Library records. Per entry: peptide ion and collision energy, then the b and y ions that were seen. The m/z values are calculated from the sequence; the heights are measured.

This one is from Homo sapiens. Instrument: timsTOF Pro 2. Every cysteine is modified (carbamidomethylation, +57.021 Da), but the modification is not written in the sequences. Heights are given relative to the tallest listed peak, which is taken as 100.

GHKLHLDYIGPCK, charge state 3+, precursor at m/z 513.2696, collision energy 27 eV
287.166;77.9 b5²⁺
307.143;17.6 y2
343.708;100.0 b6²⁺
401.222;29.8 b7²⁺
404.196;28.2 y3
436.267;18.3 b4
461.218;84.0 y4
482.754;36.6 b8²⁺
539.296;48.1 b9²⁺
567.806;45.0 b10²⁺
573.326;16.8 b5
574.302;35.9 y5
608.313;27.5 y10²⁺
616.333;52.7 b11²⁺
672.361;20.6 y11²⁺
686.410;8.4 b6
737.365;19.8 y6
801.437;17.6 b7
852.392;16.0 y7
964.500;8.4 b8
965.476;19.1 y8

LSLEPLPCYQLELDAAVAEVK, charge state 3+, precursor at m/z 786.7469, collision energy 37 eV
246.181;61.2 y2
314.207;38.8 b3
375.224;30.6 y3
443.250;42.8 b4
446.261;100.0 y4
545.329;59.2 y5
616.366;44.9 y6
643.354;53.1 y12²⁺
653.387;57.1 b6
687.404;30.6 y7
802.430;24.5 y8
853.427;41.8 y15²⁺
915.515;72.5 y9
958.495;45.9 y17²⁺
1044.557;50.0 y10
1073.534;37.7 b9
1157.641;55.1 y11
1201.592;38.8 b10
1285.700;31.6 y12
1448.763;11.2 y13

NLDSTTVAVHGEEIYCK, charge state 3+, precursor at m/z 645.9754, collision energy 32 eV
228.134;8.8 b2
307.143;100.0 y2
343.161;33.6 b3
430.193;34.4 b4
470.207;60.8 y3
518.232;92.8 y8²⁺
519.764;17.6 b10²⁺
567.766;32.8 y9²⁺
583.291;18.4 y4
603.285;68.8 y10²⁺
632.289;32.0 b6
652.819;48.0 y11²⁺
677.318;40.8 b13²⁺
703.343;42.4 y12²⁺
712.333;36.8 y5
753.867;54.4 y13²⁺
797.383;32.0 y14²⁺
854.896;83.2 y15²⁺
898.398;44.8 y7
911.438;20.8 y16²⁺
1035.456;56.8 y8
1134.525;54.4 y9
1205.562;25.6 y10
1304.630;18.4 y11
1405.678;18.4 y12

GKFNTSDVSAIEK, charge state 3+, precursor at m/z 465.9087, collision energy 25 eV
333.192;18.8 b3
389.239;100.0 y3
447.235;15.6 b4
460.277;62.5 y4
547.309;32.8 y5
646.377;15.6 y6
750.342;56.2 b7
761.404;76.6 y7

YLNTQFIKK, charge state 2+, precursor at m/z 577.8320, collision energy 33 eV
275.208;100.0 y2
535.360;86.3 y4
663.419;45.1 y5
764.466;21.6 y6
878.509;21.6 y7
991.594;80.4 y8

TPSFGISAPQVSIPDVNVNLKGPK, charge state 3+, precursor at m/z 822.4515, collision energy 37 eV
286.140;30.9 b3
301.187;25.2 y3
429.282;16.6 y4
433.208;45.3 b4
542.311;43.9 y10²⁺
590.838;100.0 y11²⁺
603.314;91.4 b6
647.380;37.4 y12²⁺
656.409;45.3 y6
690.346;7.9 b7
690.896;28.1 y13²⁺
755.477;39.6 y7
761.383;48.9 b8
852.986;30.2 y16²⁺
869.520;34.5 y8
932.020;10.1 y18²⁺
968.589;10.1 y9
986.494;8.6 b10
1017.073;15.1 y20²⁺
1083.616;7.2 y10
1085.563;27.3 b11
1090.607;7.9 y21²⁺
1172.595;20.1 b12
1180.668;77.0 y11
1182.650;47.5 y23²⁺
1285.679;46.8 b13
1380.785;20.9 y13
1479.853;48.9 y14